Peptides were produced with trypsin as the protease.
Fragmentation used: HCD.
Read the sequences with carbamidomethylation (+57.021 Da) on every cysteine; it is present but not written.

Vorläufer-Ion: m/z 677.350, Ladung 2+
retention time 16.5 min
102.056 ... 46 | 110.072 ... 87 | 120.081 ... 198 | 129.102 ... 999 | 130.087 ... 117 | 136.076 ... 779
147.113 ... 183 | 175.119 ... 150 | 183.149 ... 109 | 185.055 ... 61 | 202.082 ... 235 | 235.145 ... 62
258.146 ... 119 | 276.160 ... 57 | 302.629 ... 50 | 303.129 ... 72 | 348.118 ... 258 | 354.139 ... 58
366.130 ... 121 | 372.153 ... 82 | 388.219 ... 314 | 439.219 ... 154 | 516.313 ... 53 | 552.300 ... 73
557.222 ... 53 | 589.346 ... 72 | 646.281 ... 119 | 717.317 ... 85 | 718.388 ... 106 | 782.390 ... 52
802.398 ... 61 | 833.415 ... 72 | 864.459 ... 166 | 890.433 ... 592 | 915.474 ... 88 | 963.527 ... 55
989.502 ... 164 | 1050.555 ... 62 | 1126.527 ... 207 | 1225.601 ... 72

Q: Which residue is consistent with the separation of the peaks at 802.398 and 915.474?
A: For a gap of 113.076, the match is leucine or isoleucine (L/I), with residue mass 113.084.

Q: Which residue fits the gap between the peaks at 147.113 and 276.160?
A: Peak-to-peak difference 129.047; matches glutamate (E), residue mass 129.043.

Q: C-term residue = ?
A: K, lysine.

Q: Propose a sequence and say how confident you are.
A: KVSEQTEIYEK (secure, 99%)

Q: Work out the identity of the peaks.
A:
* 147.113 = y1+
* 276.160 = y2+
* 439.219 = y3+
* 552.300 = y4+
* 782.390 = y6+
* 1126.527 = y9+
* 1225.601 = y10+
* 802.398 = b7+
* 915.474 = b8+
* 129.102 = y1-H2O+
* 130.087 = y1-NH3+
* 258.146 = y2-H2O+
* 102.056 = immonium E
* 136.076 = immonium Y
Another precursor seems to contribute: SNTSVSNFKPSGK, 2+, precursor 676.84. Ions: b2+ 202.082, b3+ 303.129, y4+ 388.219, y5+ 516.313, y8+ 864.459, y9+ 963.527, y10+ 1050.555